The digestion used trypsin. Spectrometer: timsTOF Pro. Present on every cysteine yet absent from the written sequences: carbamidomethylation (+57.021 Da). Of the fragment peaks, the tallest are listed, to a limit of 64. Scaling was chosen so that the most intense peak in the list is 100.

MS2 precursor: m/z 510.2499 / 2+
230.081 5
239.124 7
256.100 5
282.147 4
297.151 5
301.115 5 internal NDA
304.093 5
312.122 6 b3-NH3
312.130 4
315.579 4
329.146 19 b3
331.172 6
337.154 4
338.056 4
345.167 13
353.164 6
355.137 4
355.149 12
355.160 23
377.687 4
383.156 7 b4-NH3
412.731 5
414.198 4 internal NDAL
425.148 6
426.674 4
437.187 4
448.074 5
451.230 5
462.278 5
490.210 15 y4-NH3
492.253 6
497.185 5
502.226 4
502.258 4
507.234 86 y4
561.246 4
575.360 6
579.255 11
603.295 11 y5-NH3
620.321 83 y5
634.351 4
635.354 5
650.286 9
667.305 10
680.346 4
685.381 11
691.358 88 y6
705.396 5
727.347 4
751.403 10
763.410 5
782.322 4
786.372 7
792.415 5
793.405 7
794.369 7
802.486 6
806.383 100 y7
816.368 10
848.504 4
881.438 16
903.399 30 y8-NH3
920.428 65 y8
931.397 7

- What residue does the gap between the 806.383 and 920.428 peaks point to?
  Gap: 114.045 | Match: asparagine (N) | Residue mass: 114.043

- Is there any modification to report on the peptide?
  None.

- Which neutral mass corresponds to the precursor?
  First m/z − 1.00728, then × 2: 1018.485 Da.

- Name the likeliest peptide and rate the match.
  VNDALCATR
Estimated confidence: confident

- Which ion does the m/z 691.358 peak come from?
  For m/z 691.358, the assignment is y6: the last 6 residues (ALCATR), charge 1+.

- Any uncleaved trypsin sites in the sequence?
  No missed cleavages.